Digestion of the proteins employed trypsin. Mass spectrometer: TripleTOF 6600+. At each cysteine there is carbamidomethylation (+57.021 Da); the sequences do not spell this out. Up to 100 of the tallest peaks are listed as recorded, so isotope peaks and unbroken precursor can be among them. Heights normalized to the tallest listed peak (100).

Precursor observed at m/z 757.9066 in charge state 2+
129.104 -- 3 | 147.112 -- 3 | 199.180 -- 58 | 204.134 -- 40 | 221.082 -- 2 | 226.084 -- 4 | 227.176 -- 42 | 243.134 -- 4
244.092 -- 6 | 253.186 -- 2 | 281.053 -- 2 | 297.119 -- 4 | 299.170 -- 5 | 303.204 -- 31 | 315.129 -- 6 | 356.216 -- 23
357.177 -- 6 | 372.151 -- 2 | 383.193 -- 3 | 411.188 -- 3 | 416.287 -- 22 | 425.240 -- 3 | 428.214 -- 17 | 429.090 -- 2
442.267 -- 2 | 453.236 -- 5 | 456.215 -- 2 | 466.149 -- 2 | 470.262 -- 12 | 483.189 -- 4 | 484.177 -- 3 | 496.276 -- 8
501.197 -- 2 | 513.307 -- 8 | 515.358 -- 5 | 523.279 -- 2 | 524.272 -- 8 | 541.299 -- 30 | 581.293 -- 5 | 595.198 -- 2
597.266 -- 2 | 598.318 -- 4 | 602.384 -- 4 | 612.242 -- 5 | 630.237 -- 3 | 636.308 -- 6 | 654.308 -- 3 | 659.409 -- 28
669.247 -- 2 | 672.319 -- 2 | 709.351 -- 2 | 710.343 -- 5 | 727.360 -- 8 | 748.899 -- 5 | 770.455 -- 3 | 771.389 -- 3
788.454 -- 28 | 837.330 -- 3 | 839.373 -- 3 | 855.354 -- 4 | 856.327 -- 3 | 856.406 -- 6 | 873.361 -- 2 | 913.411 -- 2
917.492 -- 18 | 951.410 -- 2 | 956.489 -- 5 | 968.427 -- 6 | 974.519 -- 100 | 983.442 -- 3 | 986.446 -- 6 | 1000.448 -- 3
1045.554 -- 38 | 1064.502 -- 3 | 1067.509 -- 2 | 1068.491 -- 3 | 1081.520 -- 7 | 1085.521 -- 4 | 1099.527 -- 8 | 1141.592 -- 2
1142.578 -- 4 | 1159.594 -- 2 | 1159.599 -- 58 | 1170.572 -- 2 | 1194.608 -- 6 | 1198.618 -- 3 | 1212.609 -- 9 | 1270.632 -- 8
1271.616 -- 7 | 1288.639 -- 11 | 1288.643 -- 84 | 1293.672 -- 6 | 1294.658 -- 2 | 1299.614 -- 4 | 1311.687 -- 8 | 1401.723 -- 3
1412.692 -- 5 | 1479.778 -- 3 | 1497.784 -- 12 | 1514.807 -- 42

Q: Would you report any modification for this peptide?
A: No reportable modification.

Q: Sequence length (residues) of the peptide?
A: It has 15 residues.

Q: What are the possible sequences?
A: IIENAGEEGSVIVGK
Estimated probability: 99%

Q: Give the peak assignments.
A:
129.104	y1-H2O
147.112	y1
199.180	a2
204.134	y2
226.084	int. EN-H2O
227.176	b2
243.134	int. IE
244.092	int. EN
297.119	int. ENA-H2O
303.204	y3
315.129	int. ENA
356.216	b3
357.177	int. IEN
372.151	int. ENAG
416.287	y4
428.214	int. IENA
442.267	a4
453.236	b4-NH3
470.262	b4
513.307	a5
515.358	y5
523.279	y11²⁺
524.272	b5-NH3
541.299	b5
581.293	b6-NH3
598.318	b6
602.384	y6
636.308	y13-NH3²⁺
659.409	y7
709.351	b7-H2O
710.343	b7-NH3
727.360	b7
748.899	parent-H2O²⁺
788.454	y8
839.373	b8-NH3
856.406	b8
917.492	y9
974.519	y10
983.442	b10-NH3
1000.448	b10
1045.554	y11
1081.520	b11-H2O
1099.527	b11
1141.592	y12-H2O
1142.578	y12-NH3
1159.594	y12
1194.608	b12-H2O
1212.609	b12
1270.632	y13-H2O
1271.616	y13-NH3
1288.639	y13
1293.672	b13-H2O
1294.658	b13-NH3
1311.687	b13
1401.723	y14
1514.807	parent

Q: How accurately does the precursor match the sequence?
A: A theoretical m/z of 757.9067 puts the error at -0.1 ppm.

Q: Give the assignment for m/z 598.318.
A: m/z 598.318 represents b6, namely the first 6 residues (IIENAG), charge 1+.

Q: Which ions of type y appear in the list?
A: y1, y2, y3, y4, y5, y6, y7, y8, y9, y10, y11, y12, y13 and y14.

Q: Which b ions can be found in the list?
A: b2, b3, b4, b5, b6, b7, b8, b10, b11, b12 and b13.